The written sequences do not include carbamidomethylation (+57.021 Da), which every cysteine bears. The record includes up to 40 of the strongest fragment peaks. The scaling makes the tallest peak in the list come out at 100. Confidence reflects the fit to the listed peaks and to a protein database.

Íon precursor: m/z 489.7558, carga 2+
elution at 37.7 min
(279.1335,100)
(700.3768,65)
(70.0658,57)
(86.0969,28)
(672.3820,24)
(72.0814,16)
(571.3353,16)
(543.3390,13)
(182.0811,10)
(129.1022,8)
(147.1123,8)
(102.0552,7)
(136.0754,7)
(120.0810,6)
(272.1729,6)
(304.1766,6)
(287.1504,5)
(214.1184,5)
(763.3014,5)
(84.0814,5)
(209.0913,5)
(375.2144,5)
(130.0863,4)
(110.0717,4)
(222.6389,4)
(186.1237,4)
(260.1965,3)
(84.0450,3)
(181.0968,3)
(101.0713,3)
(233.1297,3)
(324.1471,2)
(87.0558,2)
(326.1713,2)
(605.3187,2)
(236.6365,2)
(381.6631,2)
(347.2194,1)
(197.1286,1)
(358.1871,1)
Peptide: FRAPVEPY
Estimated confidence: very strong, 99%
PTMs: none; Molecular formula: C47H67N11O12; Calculated mass: 977.4971 Da; Precursor mass error: -0.0 ppm; Bonds covered: 6 of 7; Measured neutral mass: 977.497 Da
Peak labels: 279.1335 y2, 700.3768 b6, 70.0658 imm(P), 672.3820 a6, 72.0814 imm(V), 571.3353 b5, 543.3390 a5, 182.0811 y1, 102.0552 imm(E), 136.0754 imm(Y), 120.0810 imm(F), 304.1766 b2, 287.1504 b2-NH3, 375.2144 b3, 84.0450 imm(E-H2O), 326.1713 int PVE, 236.6365 b4++, 347.2194 a3, 197.1286 int PV, 358.1871 b3-NH3

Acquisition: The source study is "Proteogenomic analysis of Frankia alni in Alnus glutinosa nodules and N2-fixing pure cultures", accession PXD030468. Sample conditions: organism: Frankia alni; strain: ACN14a. Digestion protease: trypsin. Acquisition was done on Q Exactive HF.